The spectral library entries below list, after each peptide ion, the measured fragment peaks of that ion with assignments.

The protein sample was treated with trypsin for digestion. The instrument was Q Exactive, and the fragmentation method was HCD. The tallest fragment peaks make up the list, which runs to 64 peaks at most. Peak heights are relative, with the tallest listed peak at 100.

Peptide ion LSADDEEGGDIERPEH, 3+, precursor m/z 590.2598
(102.056 19) "Imm-E"
(110.072 28) "Imm-H"
(125.108 8)
(129.103 7)
(131.082 26) "internal SA-CO"
(141.066 9) "internal SA-H2O"
(155.118 11)
(156.077 77) "y1"
(159.077 30) "internal SA"
(173.129 81) "a2"
(175.119 7)
(183.113 40) "b2-H2O"
(187.072 15) "internal AD"
(201.124 54) "b2"
(203.066 5) "internal DD-CO"
(215.140 23) "internal IE-CO"
(217.083 31) "internal DE-CO"
(231.060 17) "internal DD"
(235.093 5)
(241.083 8) "internal EE-H2O"
(243.134 92) "internal IE"
(245.077 28) "internal DE"
(246.156 14)
(254.149 16) "b3-H2O"
(259.093 9) "internal EE"
(274.104 13) "internal SAD"
(302.098 23) "internal ADD"
(310.213 5)
(338.208 13)
(348.175 14)
(356.219 18)
(360.104 17) "internal DDE"
(374.121 11) "internal DEE"
(382.172 34) "y3"
(389.131 9) "internal SADD"
(390.705 9) "y6(2+)"
(431.141 11) "internal ADDE"
(485.261 9)
(500.160 8)
(505.238 33) "y9(2+)"
(537.757 24)
(538.268 34) "y4"
(560.754 19) "y10-H2O(2+)"
(569.762 16) "y10(2+)"
(570.264 16) "y10(2+) iso1"
(625.273 19) "y11-H2O(2+)"
(634.282 12) "y11(2+)"
(667.317 38) "y5"
(682.281 8)
(691.795 27) "y12(2+)"
(740.308 9) "y13-H2O(2+)"
(749.311 34) "y13(2+)"
(780.401 33) "y6"
(784.827 39) "y14(2+)"
(819.340 10) "y15-H2O(2+)"
(828.345 43) "y15(2+)"
(872.391 7)
(895.433 16) "y7"
(952.444 30) "y8"
(955.466 10)
(1001.452 23)
(1009.471 100) "y9"
(1138.514 39) "y10"
(1267.551 9) "y11"
Posterior probability: 0.99

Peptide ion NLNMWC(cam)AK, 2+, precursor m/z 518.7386
(101.071 15)
(104.053 10) "Imm-M"
(110.072 73)
(120.081 93)
(129.103 42) "y1-H2O"
(130.087 27) "y1-NH3"
(136.076 50)
(141.103 11)
(143.119 9)
(147.113 42) "y1"
(149.046 9)
(155.118 17)
(156.078 8)
(159.092 17) "Imm-W"
(167.056 10)
(173.129 13)
(175.119 25)
(183.113 24)
(186.124 28)
(187.145 8)
(189.161 8)
(196.145 9)
(197.129 12)
(200.140 100) "a2"
(201.124 9) "y2-NH3"
(214.155 12)
(215.140 11)
(217.134 11)
(218.151 11) "y2"
(223.156 22)
(228.135 24) "b2"
(242.152 8)
(251.150 23)
(261.159 16)
(262.151 19)
(281.052 11)
(283.144 10)
(299.062 60)
(304.186 13)
(344.977 13)
(359.030 10)
(375.227 19)
(378.182 31) "y3"
(400.229 9)
(415.038 15)
(432.172 9) "internal NMW"
(454.279 17)
(504.263 16)
(513.316 12)
(535.247 13)
(564.263 27) "y4"
(612.385 15)
(671.423 10)
(682.314 15)
(695.299 23) "y5"
(725.354 9)
(749.442 18)
(786.452 34)
(792.323 10) "y6-NH3"
(795.402 19)
(809.344 54) "y6"
(822.400 29)
(899.533 15)
(932.413 27)
Posterior probability: 0.99